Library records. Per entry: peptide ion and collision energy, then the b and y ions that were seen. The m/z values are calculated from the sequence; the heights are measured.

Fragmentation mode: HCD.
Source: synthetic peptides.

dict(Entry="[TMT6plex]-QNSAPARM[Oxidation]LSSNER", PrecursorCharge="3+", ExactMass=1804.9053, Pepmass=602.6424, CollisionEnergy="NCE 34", peaks={
    175.119: (1000, "y1"),
    358.229: (91, "b1"),
    477.770: (273, "b7++"),
    505.237: (91, "y4"),
    559.304: (182, "b3"),
    592.269: (273, "y5"),
    630.341: (455, "b4"),
    705.353: (91, "y6"),
    751.883: (91, "b12++"),
    816.404: (364, "b13++")
})

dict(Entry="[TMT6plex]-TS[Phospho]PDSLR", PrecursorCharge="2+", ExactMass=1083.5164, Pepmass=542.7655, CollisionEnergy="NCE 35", peaks={
    175.119: (680, "y1"),
    288.203: (130, "y2"),
    331.218: (120, "b1"),
    375.235: (1000, "y3"),
    498.216: (260, "b2"),
    587.315: (910, "y5"),
    710.296: (270, "b4")
})

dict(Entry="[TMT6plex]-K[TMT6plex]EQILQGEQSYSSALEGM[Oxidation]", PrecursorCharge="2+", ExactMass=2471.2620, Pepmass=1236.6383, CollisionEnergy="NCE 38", peaks={
    166.053: (400, "y1"),
    223.075: (510, "y2"),
    352.117: (140, "y3"),
    465.201: (100, "y4"),
    536.238: (60, "y5"),
    587.428: (410, "b1"),
    716.471: (350, "b2"),
    756.943: (1000, "b9++"),
    800.459: (780, "b10++"),
    844.529: (800, "b3"),
    881.991: (310, "b11++"),
    925.507: (240, "b12++"),
    957.613: (680, "b4"),
    969.023: (150, "b13++"),
    1004.541: (100, "b14++"),
    1061.083: (50, "b15++"),
    1070.697: (520, "b5"),
    1198.756: (430, "b6"),
    1255.777: (120, "b7"),
    1384.820: (210, "b8"),
    1512.879: (100, "b9")
})

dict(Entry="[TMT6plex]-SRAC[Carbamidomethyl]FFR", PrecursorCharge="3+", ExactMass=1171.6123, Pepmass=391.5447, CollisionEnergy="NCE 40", peaks={
    175.119: (1000, "y1"),
    235.132: (10, "y3++"),
    237.155: (230, "b2++"),
    272.674: (60, "b3++"),
    317.202: (240, "b1"),
    322.187: (530, "y2"),
    352.689: (230, "b4++"),
    426.223: (40, "b5++"),
    428.716: (30, "y6++"),
    469.256: (490, "y3"),
    544.340: (110, "b3"),
    629.286: (370, "y4"),
    700.324: (400, "y5"),
    704.371: (30, "b4")
})

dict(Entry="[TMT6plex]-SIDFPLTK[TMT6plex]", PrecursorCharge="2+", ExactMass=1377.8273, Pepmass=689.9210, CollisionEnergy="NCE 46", peaks={
    317.202: (510, "b1"),
    376.276: (200, "y1"),
    430.286: (150, "b2"),
    477.323: (220, "y2"),
    545.313: (1000, "b3"),
    590.407: (70, "y3"),
    687.460: (210, "y4"),
    692.382: (120, "b4"),
    789.434: (40, "b5"),
    834.529: (50, "y5"),
    902.518: (10, "b6")
})

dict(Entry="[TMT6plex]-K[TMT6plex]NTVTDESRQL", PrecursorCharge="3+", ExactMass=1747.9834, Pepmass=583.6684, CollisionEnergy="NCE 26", peaks={
    132.102: (20, "y1"),
    260.160: (40, "y2"),
    294.218: (70, "b1++"),
    351.239: (70, "b2++"),
    401.763: (150, "b3++"),
    451.297: (350, "b4++"),
    501.821: (130, "b5++"),
    503.294: (460, "y4"),
    559.335: (1000, "b6++"),
    623.856: (910, "b7++"),
    632.336: (340, "y5"),
    667.372: (80, "b8++"),
    745.422: (40, "b9++"),
    747.363: (40, "y6"),
    848.411: (160, "y7"),
    947.479: (40, "y8"),
    1048.527: (30, "y9")
})